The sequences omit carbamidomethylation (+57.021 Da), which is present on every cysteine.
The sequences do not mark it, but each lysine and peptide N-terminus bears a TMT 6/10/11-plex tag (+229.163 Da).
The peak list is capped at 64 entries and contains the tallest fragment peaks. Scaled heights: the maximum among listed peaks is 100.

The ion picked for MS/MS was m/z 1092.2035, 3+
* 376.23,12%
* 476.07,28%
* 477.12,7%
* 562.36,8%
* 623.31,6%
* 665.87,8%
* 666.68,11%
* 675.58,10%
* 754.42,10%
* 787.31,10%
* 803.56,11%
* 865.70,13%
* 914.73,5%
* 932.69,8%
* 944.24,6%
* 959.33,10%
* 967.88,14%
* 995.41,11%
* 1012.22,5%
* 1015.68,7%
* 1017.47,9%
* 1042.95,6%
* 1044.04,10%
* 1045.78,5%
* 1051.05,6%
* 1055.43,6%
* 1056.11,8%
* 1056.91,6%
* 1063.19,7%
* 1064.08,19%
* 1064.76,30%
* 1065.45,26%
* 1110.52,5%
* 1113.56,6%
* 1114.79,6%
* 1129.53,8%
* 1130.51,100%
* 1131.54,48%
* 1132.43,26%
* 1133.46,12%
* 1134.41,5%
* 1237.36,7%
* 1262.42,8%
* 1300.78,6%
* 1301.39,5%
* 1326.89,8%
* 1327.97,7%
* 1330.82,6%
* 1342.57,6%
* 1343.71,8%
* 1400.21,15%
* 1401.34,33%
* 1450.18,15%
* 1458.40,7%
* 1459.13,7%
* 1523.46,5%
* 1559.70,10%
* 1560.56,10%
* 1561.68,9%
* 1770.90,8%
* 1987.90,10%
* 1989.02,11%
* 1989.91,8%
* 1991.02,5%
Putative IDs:
1. MDFMFNDPNGFGVNELREEQLGEK, 99%
Theoretical neutral mass: 3273.5840 Da
Mass error: +1.4 ppm
Explained intensity: 40%
Observed mass: 3273.589 Da
Annotated peaks: [(376.23, "y1"), (476.07, "b2"), (477.12, "b2 13C"), (562.36, "y3"), (623.31, "b3"), (665.87, "y9++"), (675.58, "y4"), (754.42, "b4"), (803.56, "y5"), (865.70, "y13++"), (932.69, "y6"), (967.88, "y15++"), (1064.08, "y17-H2O++"), (1113.56, "b7-NH3"), (1130.51, "b7 or y18++"), (1300.78, "b20++"), (1326.89, "y21++"), (1330.82, "y9"), (1400.21, "y22++"), (1450.18, "b23++")]

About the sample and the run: The sample material stems from Pelagomonas calceolata. Sample details: strain: CCMP1756; material: cells; medium: Aquil synthetic seawater; mixed conditions: iron replete, deplete and resupply at high and low light, day and night, plus pooled reference; fraction: 9. The proteins underwent trypsin digestion. Mass spectrometer: LTQ Orbitrap Velos. Fragmentation method: CID. Fragment tolerance: 0.5 m/z.